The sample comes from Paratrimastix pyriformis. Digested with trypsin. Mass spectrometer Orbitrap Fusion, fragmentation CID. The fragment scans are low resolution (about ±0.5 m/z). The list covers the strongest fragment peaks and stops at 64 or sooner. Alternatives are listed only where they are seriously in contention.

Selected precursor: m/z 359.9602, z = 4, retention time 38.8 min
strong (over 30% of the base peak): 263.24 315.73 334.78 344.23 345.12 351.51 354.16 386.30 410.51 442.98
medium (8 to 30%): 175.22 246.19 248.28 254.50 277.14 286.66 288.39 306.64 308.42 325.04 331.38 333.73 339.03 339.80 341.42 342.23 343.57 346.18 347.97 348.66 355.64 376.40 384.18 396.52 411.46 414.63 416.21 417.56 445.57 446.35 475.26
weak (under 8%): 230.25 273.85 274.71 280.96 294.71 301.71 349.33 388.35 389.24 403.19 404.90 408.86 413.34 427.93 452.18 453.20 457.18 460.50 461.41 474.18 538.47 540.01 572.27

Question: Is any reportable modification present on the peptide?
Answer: Yes; a TMT 6/10/11-plex tag on the N-terminus.

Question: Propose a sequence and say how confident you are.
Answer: [TMT6plex]-EGHLRPETIR
Est. probability: 95%
Other contenders: none in contention

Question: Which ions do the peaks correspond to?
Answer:
| m/z | ion |
|---|---|
| 175.22 | y1 |
| 277.14 | b3++ |
| 288.39 | y2 |
| 308.42 | y5++ |
| 333.73 | b4++ |
| 355.64 | prec-H2O++++ |
| 386.30 | y6++ |
| 416.21 | b2 |
| 442.98 | y7++ |
| 540.01 | y9++ |

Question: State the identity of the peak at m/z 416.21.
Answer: m/z 416.21 is labelled b2, which refers to the first 2 residues (EG), charge 1+.

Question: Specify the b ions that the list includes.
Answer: b2, b3 and b4.

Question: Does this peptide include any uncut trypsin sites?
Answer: None were missed.